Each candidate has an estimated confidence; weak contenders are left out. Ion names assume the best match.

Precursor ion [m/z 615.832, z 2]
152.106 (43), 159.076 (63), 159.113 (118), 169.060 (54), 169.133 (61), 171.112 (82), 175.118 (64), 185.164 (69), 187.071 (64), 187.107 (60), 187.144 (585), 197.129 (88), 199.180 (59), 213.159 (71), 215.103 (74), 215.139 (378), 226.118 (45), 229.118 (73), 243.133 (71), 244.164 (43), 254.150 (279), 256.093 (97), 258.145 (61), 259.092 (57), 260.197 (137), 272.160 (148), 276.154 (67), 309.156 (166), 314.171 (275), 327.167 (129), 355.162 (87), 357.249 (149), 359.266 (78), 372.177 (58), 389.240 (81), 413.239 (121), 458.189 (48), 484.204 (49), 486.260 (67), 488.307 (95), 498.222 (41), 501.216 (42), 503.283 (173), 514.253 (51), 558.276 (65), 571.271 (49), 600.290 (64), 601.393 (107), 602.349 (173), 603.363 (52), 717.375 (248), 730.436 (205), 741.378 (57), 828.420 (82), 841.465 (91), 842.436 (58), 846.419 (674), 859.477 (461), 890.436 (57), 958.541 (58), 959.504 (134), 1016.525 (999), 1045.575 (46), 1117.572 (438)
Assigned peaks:
159.076,internal-TG
171.112,internal-GI
187.107,internal-DV-CO
187.144,a2
197.129,b2-H2O
215.103,internal-DV
215.139,b2
243.133,internal-IE
244.164,a3
254.150,b3-H2O
258.145,y2-H2O
272.160,b3
276.154,y2
389.240,y3
458.189,internal-EDVN
486.260,y4-NH3
503.283,y4
602.349,y5
717.375,y6
846.419,y7
959.504,y8
1016.525,y9
1117.572,y10
Call: ITGIEDVNIEK, 0.99
Modified residues: none | Calculated monoisotopic mass: 1229.6503 Da | Share of listed intensity explained: 57% | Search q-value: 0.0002 | Protein match: Beta sliding clamp (dnaN, O67725) | Organism: Aquifex aeolicus | Neutral mass: 1229.649 Da | Termini: one end was not made by the enzyme | Order not shown by the fragments: E10-K11

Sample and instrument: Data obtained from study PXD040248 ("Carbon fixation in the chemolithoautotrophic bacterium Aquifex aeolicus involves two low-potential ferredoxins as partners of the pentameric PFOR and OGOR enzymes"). Organism(s): Aquifex aeolicus. Sample details: strain: VF5; material: cells; medium: SME mineral medium with thiosulfate under H2/CO2; time: late exponential phase; extract: total protein extract (5% SDS), S-Trap digestion. The sample was digested using trypsin. Run on Q Exactive, fragmented with HCD.